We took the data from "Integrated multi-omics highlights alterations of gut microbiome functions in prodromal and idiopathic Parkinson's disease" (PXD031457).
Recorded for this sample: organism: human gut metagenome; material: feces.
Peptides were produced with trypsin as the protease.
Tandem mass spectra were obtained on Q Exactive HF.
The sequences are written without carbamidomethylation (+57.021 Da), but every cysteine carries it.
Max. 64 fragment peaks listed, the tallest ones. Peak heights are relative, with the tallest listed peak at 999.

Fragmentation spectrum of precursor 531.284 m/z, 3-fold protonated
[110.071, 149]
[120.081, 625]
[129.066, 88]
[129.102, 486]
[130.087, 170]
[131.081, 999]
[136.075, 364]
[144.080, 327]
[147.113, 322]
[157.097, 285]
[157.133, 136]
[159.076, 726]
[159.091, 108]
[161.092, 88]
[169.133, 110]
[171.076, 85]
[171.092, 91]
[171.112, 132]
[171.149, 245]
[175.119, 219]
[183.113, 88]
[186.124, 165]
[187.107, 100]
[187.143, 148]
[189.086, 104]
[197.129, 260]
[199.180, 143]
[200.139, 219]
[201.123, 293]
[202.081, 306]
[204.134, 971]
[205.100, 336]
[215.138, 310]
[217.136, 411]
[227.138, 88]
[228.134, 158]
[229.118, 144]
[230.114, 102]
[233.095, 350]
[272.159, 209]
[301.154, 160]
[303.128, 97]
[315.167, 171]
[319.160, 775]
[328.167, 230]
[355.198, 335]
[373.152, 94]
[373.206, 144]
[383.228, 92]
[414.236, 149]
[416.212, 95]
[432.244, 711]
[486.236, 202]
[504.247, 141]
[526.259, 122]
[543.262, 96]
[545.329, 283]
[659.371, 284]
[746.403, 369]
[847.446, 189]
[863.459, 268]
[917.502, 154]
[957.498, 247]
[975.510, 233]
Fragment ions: [(147.113, "y1"), (204.134, "y2"), (319.160, "y3"), (432.244, "y4"), (545.329, "y5"), (659.371, "y6"), (746.403, "y7"), (847.446, "y8"), (975.510, "y10"), (159.076, "b2"), (272.159, "b3"), (373.206, "b4"), (504.247, "b5"), (129.102, "y1-H2O"), (130.087, "y1-NH3"), (186.124, "y2-H2O"), (187.107, "y2-NH3"), (414.236, "y4-H2O"), (957.498, "y10-H2O"), (355.198, "b4-H2O"), (486.236, "b5-H2O"), (131.081, "a2"), (129.066, "GA internal"), (161.092, "TS-CO internal"), (171.076, "TS-H2O internal"), (171.112, "IG internal"), (187.143, "LT-CO internal"), (189.086, "TS internal"), (197.129, "LT-H2O internal"), (200.139, "NI-CO internal"), (201.123, "ID-CO internal"), (202.081, "SN internal"), (205.100, "TM-CO internal"), (215.138, "LT internal"), (228.134, "NI internal"), (229.118, "ID internal"), (230.114, "GAT internal"), (233.095, "TM internal"), (303.128, "TSN internal"), (315.167, "SNI internal"), (416.212, "TSNI internal")]
First choice: SALTMIGATSNIIDGK
Est. probability: 99%
Elemental formula: C67H118N18O24S; Theoretical neutral mass: 1590.8287 Da; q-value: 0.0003; Observed mass: 1590.830 Da; Order not shown by the fragments: S1-A2, G7-A8